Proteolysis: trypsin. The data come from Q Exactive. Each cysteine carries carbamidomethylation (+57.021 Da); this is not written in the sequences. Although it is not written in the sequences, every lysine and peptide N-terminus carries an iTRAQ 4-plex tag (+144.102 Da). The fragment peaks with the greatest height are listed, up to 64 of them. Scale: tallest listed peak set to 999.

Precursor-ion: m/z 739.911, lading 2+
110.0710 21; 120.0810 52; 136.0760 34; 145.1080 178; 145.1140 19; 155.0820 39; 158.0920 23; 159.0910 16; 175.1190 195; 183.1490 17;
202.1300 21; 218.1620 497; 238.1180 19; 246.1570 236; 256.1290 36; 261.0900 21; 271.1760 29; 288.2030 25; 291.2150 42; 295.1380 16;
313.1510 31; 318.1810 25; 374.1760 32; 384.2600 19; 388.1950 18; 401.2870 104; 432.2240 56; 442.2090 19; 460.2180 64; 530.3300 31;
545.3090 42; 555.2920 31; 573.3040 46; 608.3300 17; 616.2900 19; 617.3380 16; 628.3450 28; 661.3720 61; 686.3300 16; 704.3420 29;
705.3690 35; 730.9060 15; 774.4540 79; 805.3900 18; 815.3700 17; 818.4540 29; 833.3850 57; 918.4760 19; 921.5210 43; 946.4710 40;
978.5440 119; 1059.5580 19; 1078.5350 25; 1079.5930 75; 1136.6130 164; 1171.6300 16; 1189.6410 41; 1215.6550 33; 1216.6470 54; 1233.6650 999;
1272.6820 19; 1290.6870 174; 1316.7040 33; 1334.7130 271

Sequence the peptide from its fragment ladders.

Converting the precursor at m/z 739.911 (2+) to neutral mass gives 1477.807 Da.

For the y series, read from the C-terminus and start from water plus a proton (19.018):
y1 175.1190: +156.1012 = R
y2 288.2030: +113.0840 = L/I
y3 401.2870: +113.0840 = L/I
y4 530.3300: +129.0430 = E
y5 661.3720: +131.0420 = M
y6 774.4540: +113.0820 = L/I
y7 921.5210: +147.0670 = F
y8 978.5440: +57.0230 = G
y9 1079.5930: +101.0490 = T
y10 1136.6130: +57.0200 = G
y11 1233.6650: +97.0520 = P
How far from the last y ion to MH+? 245.15 = T with the terminal +144.10

Series: b; read from: N-terminus; start: a proton (1.007):
b1 246.1570: +245.1497 = T with the terminal +144.10
b? 705.3690: +459.2120 = a gap, left open
b? 818.4540: +113.0850 = L/I
b? 1078.5350: +260.0810 = a gap, perhaps E + M
Difference between MH+ less water and the last b ion: 382.27 = a gap, left open

So the match is TPGTGFLMELLR, and its mass works out to 1477.808 Da. The steps do not tell L from I, so the letters chosen there are not shown by the ladders.

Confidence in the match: confident
Fragment assignments: imm. F at 120.0810, whole tag at 145.1080, internal PG at 155.0820, y1-NH3 at 158.0920, y1 at 175.1190, a1 at 218.1620, internal PGT-H2O at 238.1180, b1 at 246.1570, internal PGT at 256.1290, internal ME at 261.0900, y2-NH3 at 271.1760, y2 at 288.2030, internal PGTG at 313.1510, internal GFL at 318.1810, internal LME at 374.1760, y3-NH3 at 384.2600, y3 at 401.2870, internal PGTGF at 460.2180, y4 at 530.3300, internal PGTGFL at 573.3040, y11-H2O^2 at 608.3300, y11^2 at 617.3380, y5 at 661.3720, b6 at 705.3690, parent-H2O^2 at 730.9060, y6 at 774.4540, b7 at 818.4540, y7 at 921.5210, y8 at 978.5440, b9 at 1078.5350, y9 at 1079.5930, y10 at 1136.6130, y11-H2O at 1215.6550, y11-NH3 at 1216.6470, y11 at 1233.6650